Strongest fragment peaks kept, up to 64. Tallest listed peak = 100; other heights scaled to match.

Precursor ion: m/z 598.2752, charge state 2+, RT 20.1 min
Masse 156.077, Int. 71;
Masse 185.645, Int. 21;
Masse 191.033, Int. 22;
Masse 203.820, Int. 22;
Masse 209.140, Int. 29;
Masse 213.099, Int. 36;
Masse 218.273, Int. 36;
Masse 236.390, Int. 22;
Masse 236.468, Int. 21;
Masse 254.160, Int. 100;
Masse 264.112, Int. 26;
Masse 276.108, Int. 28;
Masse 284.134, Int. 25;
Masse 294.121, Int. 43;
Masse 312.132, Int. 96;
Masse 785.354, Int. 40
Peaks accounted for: 156.077 is y(1) +H; 213.099 is y(2) +G; 284.134 is y(3) +A; 785.354 is y(9); 312.132 is b(3) +SSH; 294.121 is b(3)-H2O
Best candidate: SSHVGSSGVNAGH
ID confidence: probable
Chemical formula: C47H74N18O19; Calculated mass: 1194.5378 Da; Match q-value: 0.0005; Specificity: one end was not made by the enzyme

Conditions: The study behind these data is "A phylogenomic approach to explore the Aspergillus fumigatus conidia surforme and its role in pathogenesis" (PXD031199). The sample: material: conidial surface peptides (trypsin shaving); medium: potato dextrose agar. Proteins were proteolysed with trypsin. Measured on Q Exactive HF.